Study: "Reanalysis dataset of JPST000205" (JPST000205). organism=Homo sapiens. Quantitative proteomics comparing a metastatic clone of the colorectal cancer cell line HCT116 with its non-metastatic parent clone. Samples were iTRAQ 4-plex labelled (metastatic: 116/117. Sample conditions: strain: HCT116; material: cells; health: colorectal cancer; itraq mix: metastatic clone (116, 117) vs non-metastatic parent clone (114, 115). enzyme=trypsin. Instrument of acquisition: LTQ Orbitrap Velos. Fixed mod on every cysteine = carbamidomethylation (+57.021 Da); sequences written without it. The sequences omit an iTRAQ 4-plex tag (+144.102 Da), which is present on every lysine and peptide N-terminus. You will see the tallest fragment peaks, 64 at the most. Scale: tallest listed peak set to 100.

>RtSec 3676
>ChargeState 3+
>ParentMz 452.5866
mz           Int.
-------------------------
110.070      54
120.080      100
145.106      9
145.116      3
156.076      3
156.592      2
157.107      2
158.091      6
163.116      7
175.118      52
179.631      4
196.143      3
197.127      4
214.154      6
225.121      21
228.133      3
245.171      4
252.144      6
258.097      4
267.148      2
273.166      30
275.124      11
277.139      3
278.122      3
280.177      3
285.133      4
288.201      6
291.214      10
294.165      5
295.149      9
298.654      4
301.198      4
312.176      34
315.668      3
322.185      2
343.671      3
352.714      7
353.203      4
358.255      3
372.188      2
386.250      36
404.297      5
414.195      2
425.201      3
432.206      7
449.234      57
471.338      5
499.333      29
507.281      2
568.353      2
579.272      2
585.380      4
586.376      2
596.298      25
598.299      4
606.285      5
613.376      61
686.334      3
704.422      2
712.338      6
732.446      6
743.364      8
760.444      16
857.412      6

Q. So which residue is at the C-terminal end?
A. Residue: arginine (R).

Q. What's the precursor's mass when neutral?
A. In daltons, 1354.738, from (m/z − 1.00728) × 3.

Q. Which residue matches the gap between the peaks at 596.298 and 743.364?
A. Gap 147.066: phenylalanine (F), residue mass 147.068.

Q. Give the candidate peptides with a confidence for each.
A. QILNFFHHR, high, 99%

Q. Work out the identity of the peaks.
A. 110.070 = H immonium | 120.080 = F immonium | 145.106 = cleaved tag | 156.592 = y2^2 | 157.107 = y1-H2O | 158.091 = y1-NH3 | 175.118 = y1 | 225.121 = y3^2 | 228.133 = internal LN | 245.171 = a1 | 273.166 = b1 | 275.124 = internal HH | 285.133 = internal FH | 294.165 = y2-H2O | 295.149 = y2-NH3 | 298.654 = y4^2 | 312.176 = y2 | 358.255 = a2 | 372.188 = y5^2 | 386.250 = b2 | 432.206 = y3-NH3 | 449.234 = y3 | 471.338 = a3 | 499.333 = b3 | 579.272 = y4-NH3 | 585.380 = a4 | 586.376 = a4 isotope | 596.298 = y4 | 613.376 = b4 | 732.446 = a5 | 743.364 = y5 | 760.444 = b5 | 857.412 = y6

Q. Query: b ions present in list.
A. b1, b2, b3, b4 and b5.

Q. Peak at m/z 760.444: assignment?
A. m/z 760.444, ion b5, the first 5 residues (QILNF), charge 1+.